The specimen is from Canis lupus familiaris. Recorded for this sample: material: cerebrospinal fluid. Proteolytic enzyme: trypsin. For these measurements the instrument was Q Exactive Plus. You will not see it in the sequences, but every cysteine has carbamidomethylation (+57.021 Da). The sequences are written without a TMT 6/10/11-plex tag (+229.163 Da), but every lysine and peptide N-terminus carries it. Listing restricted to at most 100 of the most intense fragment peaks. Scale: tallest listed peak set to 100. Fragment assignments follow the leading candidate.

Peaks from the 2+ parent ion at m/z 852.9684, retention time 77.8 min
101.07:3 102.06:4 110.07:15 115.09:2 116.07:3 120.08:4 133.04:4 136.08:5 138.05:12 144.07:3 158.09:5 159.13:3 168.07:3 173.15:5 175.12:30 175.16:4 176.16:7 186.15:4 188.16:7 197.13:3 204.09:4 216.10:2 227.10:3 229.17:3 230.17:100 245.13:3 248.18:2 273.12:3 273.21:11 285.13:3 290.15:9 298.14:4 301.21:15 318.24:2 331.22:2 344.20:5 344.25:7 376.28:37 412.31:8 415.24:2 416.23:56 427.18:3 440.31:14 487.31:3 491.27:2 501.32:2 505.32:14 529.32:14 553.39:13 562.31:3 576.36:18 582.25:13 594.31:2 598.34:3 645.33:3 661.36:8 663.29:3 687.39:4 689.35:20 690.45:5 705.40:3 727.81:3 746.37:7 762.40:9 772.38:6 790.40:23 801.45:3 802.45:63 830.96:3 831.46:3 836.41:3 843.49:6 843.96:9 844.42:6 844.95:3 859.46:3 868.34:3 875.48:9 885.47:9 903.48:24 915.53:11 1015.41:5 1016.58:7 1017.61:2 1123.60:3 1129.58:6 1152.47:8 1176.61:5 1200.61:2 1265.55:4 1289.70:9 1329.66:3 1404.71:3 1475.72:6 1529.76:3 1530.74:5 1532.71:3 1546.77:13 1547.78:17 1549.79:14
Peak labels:
immonium E: 102.06
immonium C(cam): 133.04
int. PE: 227.10
tag ion: 230.17
a1: 273.21
int. PEA: 298.14
b1: 301.21
y1: 376.28
b2: 416.23
int. PEAE: 427.18
y2-H2O: 487.31
a3: 501.32
y2: 505.32
b3: 529.32
y3: 576.36
a4: 661.36
y4-H2O: 687.39
b4: 689.35
y4: 705.40
a5: 762.40
b5-H2O: 772.38
b5: 790.40
y5: 802.45
p-H2O++: 843.96
b6-H2O: 885.47
b6: 903.48
y6: 915.53
y7: 1016.58
b8: 1129.58
y8: 1176.61
b9: 1200.61
y9: 1289.70
b10: 1329.66
y10: 1404.71
Assignment: ADLCTLPEAEK (0.99)
Error: +3.1 ppm
Intensity explained: 58%
Backbone bonds with an ion: 10 of 10
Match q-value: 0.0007
Protein: Albumin (ALB, P49822)
Residues: 535-545
Precursor neutral mass: 1703.922 Da